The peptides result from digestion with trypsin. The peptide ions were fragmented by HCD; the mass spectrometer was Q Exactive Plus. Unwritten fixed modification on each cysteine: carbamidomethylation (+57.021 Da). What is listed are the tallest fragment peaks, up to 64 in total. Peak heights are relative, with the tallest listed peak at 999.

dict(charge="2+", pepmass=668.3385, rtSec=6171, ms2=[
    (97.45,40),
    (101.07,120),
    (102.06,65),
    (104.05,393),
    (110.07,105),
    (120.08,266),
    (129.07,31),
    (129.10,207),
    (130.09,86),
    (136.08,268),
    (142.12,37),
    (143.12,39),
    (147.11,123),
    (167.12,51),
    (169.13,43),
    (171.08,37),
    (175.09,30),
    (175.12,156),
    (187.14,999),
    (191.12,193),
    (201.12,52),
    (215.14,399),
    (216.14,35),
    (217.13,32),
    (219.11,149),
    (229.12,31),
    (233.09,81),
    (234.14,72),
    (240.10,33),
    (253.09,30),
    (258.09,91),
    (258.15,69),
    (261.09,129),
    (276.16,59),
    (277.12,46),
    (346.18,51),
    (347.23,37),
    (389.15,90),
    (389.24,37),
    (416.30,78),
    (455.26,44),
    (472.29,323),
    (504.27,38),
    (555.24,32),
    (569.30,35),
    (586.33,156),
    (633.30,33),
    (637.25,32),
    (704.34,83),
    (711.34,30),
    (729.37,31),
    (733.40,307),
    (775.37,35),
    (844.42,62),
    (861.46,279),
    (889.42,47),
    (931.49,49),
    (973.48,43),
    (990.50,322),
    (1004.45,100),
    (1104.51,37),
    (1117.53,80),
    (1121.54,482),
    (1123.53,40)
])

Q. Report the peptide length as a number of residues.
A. 11 amino acid residues.

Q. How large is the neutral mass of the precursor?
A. 1334.662 Da. Working: subtract the proton mass 1.00728 from the m/z, then multiply by 2.

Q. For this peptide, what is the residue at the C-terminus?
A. Arginine, R.

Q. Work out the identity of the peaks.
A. {"175.12": "y1", "472.29": "y4", "586.33": "y5", "733.40": "y6", "861.46": "y7", "990.50": "y8", "1121.54": "y9", "215.14": "b2", "346.18": "b3", "455.26": "y4-NH3", "569.30": "y5-NH3", "973.48": "y8-NH3", "1104.51": "y9-NH3", "187.14": "a2", "201.12": "internal-SL", "233.09": "internal-ME-CO", "261.09": "internal-ME", "389.15": "internal-MEQ", "101.07": "immonium Q", "102.06": "immonium E", "104.05": "immonium M", "120.08": "immonium F"}

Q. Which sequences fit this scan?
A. TIMEQFNPSLR
ID confidence: almost certain
Runners-up: nothing close

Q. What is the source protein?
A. BAR/IMD domain-containing adapter protein 2 (Baiap2, Q8BKX1), residues 19 to 29.

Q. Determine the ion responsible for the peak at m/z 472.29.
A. The ion y4 accounts for m/z 472.29: the last 4 residues (PSLR), charge 1+.